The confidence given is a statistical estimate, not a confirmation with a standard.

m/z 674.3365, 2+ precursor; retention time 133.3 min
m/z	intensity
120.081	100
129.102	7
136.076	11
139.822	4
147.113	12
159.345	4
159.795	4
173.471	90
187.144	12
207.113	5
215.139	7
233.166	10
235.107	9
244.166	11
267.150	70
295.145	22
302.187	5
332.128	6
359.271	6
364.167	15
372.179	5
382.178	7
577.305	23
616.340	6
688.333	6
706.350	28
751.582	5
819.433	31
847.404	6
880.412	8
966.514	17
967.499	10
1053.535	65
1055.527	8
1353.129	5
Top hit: FFSFIEGC[+58.0055]LVK
Estimated probability: 0.99
Modified residues: carboxymethylation on C8
Molecular formula: C65H94N12O17S
Calculated mass: 1346.6581 Da
Precursor mass error: +0.3 ppm
Backbone bonds with an ion: 7 of 10
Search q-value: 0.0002
Protein's organism: Homo sapiens
Precursor neutral mass: 1346.658 Da
Stretches of unproven order: G7-C8, L9-V10
Ions assigned: 120.08 = immonium F, 267.15 = a_2, 1053.54 = y_9, 819.43 = y_7, 706.35 = y_6, 577.31 = y_5, 295.15 = b_2, 966.51 = y_8, 364.17 = b_3-18, 147.11 = y_1, 235.11 = FS internal, 129.10 = y_1-18, 382.18 = b_3, 688.33 = y_6-18, 332.13 = GC[+58.0055]L internal, 359.27 = y_3, 207.11 = FS-28 internal

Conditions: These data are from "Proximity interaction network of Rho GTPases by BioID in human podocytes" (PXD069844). In terms of species, the sample is from Homo sapiens. The sample: material: immortalized podocytes, streptavidin pulldown; treatment: BioID bait Rac1; genotype: nucleotide-free mutant. Protein cleavage by trypsin. The peptides were measured on Orbitrap Fusion.